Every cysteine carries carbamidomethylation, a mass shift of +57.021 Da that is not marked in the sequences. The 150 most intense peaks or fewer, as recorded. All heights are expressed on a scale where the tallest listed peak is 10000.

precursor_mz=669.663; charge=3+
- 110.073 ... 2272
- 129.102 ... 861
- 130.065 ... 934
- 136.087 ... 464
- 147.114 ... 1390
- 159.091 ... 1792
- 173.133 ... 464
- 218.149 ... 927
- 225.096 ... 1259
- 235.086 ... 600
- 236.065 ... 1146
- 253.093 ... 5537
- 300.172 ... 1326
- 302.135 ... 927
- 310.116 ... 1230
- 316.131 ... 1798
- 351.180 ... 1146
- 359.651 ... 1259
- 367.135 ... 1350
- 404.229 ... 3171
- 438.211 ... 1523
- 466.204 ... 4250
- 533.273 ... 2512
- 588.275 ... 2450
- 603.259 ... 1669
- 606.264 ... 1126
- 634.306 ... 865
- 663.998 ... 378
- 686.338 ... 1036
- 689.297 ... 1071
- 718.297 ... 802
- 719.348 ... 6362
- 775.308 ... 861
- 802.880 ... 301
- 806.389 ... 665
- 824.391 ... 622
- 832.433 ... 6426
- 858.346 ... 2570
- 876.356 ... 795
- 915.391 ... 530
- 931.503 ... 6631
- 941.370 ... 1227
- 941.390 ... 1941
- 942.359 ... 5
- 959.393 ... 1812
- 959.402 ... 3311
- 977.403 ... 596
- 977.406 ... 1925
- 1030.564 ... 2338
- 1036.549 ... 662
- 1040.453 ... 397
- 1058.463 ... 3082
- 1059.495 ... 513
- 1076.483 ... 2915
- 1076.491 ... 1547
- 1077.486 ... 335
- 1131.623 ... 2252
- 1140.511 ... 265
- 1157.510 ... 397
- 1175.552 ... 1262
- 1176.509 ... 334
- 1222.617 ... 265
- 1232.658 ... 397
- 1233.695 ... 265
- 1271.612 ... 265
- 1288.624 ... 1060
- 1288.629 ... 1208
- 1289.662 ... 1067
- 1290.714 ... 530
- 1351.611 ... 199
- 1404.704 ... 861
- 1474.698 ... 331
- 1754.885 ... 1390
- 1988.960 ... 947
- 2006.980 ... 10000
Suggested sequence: DHGGVHDGTTVVLWEWAK
Confidence: 99%
Also possible: none found
Modifications: none; Chemical formula: C91H131N25O27; Theoretical neutral mass: 2005.9646 Da; Backbone bonds with an ion: 16 of 17; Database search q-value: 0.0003; Neutral mass: 2005.967 Da
Fragment annotation: 110.073 imm. H, 129.102 y1-H2O, 147.114 y1, 159.091 imm. W, 218.149 y2, 225.096 a2, 235.086 b2-H2O, 253.093 b2, 300.172 LW internal, 302.135 b6++, 310.116 b3, 316.131 WE internal, 351.180 y5-H2O++, 359.651 b7++, 367.135 b4, 404.229 y3, 438.211 a5, 466.204 b5, 533.273 y4, 588.275 b12++, 603.259 b6, 663.998 prec-NH3+++, 718.297 b7, 719.348 y5, 775.308 b8, 832.433 y6, 858.346 b9-H2O, 876.356 b9, 931.503 y7, 959.393 b10-H2O, 977.406 b10, 1030.564 y8, 1058.463 b11-H2O, 1076.483 b11, 1077.486 b11 isotope, 1131.623 y9, 1157.510 b12-H2O, 1175.552 b12, 1232.658 y10, 1288.629 b13, 1404.704 y12, 1474.698 b14, 1754.885 y16, 2006.980 prec

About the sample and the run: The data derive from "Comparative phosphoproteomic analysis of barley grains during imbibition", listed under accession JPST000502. Recorded for this sample: organism: Hordeum vulgare; strain: Golden Promise; material: embryo; extract: phosphopeptide enrichment (HAMMOC, titania). Enzyme: trypsin. MS used: TripleTOF 5600.